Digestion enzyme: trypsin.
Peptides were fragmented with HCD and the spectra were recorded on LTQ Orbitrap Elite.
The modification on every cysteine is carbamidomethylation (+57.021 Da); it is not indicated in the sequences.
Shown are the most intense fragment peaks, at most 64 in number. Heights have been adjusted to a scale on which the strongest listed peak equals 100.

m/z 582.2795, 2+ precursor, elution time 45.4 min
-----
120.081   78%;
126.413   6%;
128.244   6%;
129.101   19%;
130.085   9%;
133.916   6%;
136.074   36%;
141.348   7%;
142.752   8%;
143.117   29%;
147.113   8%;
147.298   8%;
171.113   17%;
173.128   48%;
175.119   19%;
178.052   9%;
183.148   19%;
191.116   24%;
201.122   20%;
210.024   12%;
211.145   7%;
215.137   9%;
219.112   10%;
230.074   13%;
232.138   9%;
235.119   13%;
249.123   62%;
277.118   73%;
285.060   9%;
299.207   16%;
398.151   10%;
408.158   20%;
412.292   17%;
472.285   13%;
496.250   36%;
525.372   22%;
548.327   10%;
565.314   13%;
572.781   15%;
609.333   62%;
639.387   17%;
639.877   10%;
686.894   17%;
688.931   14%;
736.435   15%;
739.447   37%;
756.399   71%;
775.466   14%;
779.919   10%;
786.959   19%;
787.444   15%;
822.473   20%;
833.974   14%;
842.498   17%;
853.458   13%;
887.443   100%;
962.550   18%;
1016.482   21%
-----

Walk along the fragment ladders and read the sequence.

The precursor has m/z 582.2795 and charge 2+, which gives a neutral mass of 1162.544 Da.

y series, reading in from the C-terminus, initial value water plus a proton (19.018):
y1 175.119: +156.101 = R
y2 232.138: +57.019 = G
y4 496.250: +264.112 = maybe T + Y; order not shown
y5 609.333: +113.083 = L/I
y6 756.399: +147.066 = F
y7 887.443: +131.044 = M
y8 1016.482: +129.039 = E
Last y -> MH+ (whole peptide): 147.07 = F

Series: b; read from: N-terminus; start: a proton (1.007):
b2 277.118: +276.111 = maybe E + F; order not shown
b3 408.158: +131.040 = M

What the steps support is FEMFL(264.112 Da)GR; they leave the rest open. L = Leu or Ile.

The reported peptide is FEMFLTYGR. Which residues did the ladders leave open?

TY weighs 264.111, for the gap of 264.112.
The peptide's calculated mass is 1162.548 Da.

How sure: 0.99
Fragment matches: 120.081 (imm(F)); 136.074 (imm(Y)); 175.119 (y1); 215.137 (int. LT); 232.138 (y2); 249.123 (a2); 277.118 (b2); 408.158 (b3); 496.250 (y4); 609.333 (y5); 756.399 (y6); 887.443 (y7); 1016.482 (y8)